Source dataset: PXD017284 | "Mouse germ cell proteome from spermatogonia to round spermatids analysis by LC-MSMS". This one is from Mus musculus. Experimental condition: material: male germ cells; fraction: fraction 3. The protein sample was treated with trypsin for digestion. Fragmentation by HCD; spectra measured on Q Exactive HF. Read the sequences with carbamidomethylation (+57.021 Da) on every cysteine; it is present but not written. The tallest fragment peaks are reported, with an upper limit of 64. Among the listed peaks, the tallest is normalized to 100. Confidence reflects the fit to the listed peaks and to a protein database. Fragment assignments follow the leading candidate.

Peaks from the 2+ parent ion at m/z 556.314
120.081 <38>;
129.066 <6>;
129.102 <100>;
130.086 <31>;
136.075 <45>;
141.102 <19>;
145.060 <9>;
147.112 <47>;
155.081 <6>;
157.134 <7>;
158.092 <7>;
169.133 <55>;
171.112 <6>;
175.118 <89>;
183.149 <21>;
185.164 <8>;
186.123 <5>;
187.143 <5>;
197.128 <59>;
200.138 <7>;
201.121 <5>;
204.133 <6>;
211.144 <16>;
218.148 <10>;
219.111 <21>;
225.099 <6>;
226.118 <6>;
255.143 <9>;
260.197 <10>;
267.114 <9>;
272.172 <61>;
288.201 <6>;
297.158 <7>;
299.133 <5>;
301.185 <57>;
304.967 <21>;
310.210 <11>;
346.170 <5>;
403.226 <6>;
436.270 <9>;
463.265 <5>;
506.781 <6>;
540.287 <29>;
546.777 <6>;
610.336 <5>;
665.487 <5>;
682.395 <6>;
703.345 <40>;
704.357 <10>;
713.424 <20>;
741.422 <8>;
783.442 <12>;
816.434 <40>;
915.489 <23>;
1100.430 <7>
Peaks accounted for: imm. Y (136.075), y1-NH3 (158.092), a2 (169.133), y1 (175.118), b2 (197.128), int PVL (310.210), y3 (403.226), y8++ (506.781), y4 (540.287), int PVLYH (610.336), y5 (703.345), y6 (816.434), y7 (915.489)
Best hit: VPVLYHVER (0.99)
Modifications: none
Matched intensity: 38%
Cleavages seen: 7 of 8
Neutral mass: 1110.613 Da
Stretches of unproven order: V7-E8